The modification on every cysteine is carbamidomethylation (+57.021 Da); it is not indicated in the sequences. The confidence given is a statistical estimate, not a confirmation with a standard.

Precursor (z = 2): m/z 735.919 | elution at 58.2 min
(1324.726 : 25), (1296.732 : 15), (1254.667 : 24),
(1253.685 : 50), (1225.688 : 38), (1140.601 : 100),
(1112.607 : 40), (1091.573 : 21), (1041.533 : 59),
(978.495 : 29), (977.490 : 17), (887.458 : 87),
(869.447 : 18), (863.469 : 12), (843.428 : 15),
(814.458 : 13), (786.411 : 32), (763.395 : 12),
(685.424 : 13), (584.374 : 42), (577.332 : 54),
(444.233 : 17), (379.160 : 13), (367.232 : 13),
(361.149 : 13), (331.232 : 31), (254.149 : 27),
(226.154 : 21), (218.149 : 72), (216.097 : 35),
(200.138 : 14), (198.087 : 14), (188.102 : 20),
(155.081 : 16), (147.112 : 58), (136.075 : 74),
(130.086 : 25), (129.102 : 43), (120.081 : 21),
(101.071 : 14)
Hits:
* (-17.03)-QRYELLTPGVIAK, 98%
Modifications: cyclisation to pyroglutamate on the N-terminus | Intensity explained: 74% | From protein: Myosin-10-like (LOC116307794, A0A6P8J216) | Observed mass: 1469.823 Da | Order not shown by the fragments: Q1-L6, P8-G9
Fragment matches:
(1324.726 : 25) [b12], (1296.732 : 15) [a12], (1254.667 : 24) [?],
(1253.685 : 50) [b11], (1225.688 : 38) [a11], (1140.601 : 100) [b10],
(1112.607 : 40) [a10], (1091.573 : 21) [?], (1041.533 : 59) [b9],
(978.495 : 29) [?], (977.490 : 17) [?], (887.458 : 87) [b7],
(869.447 : 18) [b7-H2O], (863.469 : 12) [?], (843.428 : 15) [?],
(814.458 : 13) [?], (786.411 : 32) [b6], (763.395 : 12) [?],
(685.424 : 13) [y7], (584.374 : 42) [y6], (577.332 : 54) [?],
(444.233 : 17) [b7++], (379.160 : 13) [?], (367.232 : 13) [int. PGVI],
(361.149 : 13) [?], (331.232 : 31) [y3], (254.149 : 27) [int. PGV],
(226.154 : 21) [?], (218.149 : 72) [y2], (216.097 : 35) [?],
(200.138 : 14) [y2-H2O], (198.087 : 14) [?], (188.102 : 20) [?],
(155.081 : 16) [int. PG], (147.112 : 58) [y1], (136.075 : 74) [Imm-Y],
(130.086 : 25) [y1-NH3], (129.102 : 43) [y1-H2O], (120.081 : 21) [?],
(101.071 : 14) [Imm-Q]

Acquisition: The sample derives from Actinia fragacea. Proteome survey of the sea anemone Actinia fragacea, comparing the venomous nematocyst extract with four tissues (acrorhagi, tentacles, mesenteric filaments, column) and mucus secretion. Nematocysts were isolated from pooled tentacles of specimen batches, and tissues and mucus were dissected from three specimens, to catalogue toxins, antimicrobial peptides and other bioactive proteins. The digest was prepared with trypsin. These spectra were measured on Q Exactive HF.